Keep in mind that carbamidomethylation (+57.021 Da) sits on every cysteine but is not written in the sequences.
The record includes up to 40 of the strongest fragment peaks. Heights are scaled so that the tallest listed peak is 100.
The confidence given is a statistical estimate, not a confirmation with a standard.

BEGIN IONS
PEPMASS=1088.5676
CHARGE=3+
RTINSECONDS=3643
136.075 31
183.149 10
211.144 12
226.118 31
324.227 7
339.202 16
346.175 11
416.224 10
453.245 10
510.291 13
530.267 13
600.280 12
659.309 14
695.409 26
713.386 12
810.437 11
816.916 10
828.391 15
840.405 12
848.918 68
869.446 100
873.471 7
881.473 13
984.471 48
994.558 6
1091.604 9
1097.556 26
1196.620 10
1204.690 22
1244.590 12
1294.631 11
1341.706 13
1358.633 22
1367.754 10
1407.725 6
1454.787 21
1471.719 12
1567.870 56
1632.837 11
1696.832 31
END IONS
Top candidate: VTYPIIADPNKEIIPQLNM(+15.99)IDPIENGPSR
Posterior probability: 90%
Modifications: oxidation on M19
Chemical formula: C145H235N37O46S
Calculated monoisotopic mass: 3262.6908 Da
Error: -3.0 ppm
Bond coverage: 13 of 28
Labelled peaks: y8 (869.45); y15++ (848.92); b14 (1567.87); y9 (984.47); y15 (1696.83); immonium Y (136.08); int PQ (226.12); y10 (1097.56); int PNKEII (695.41); y12 (1358.63); b13 (1454.79); int IPQ (339.20); y6 (659.31); y5 (530.27); b12 (1341.71); int PIIAD (510.29); int PQLNM(+15.99) (600.28); y13 (1471.72); y15-NH3++ (840.41); y11 (1244.59); int PI (211.14); b3-H2O (346.18); y15-CH4SO (1632.84); y12-CH4SO (1294.63); y15-CH4SO++ (816.92); y4 (416.22); int PI-CO (183.15); int PQLN (453.25); b8 (873.47); int PII (324.23); y13-CH4SO (1407.73)

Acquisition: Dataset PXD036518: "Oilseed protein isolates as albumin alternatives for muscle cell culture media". Proteins were digested with trypsin. For these measurements the instrument was Orbitrap Exploris 480 and fragmentation was done by HCD.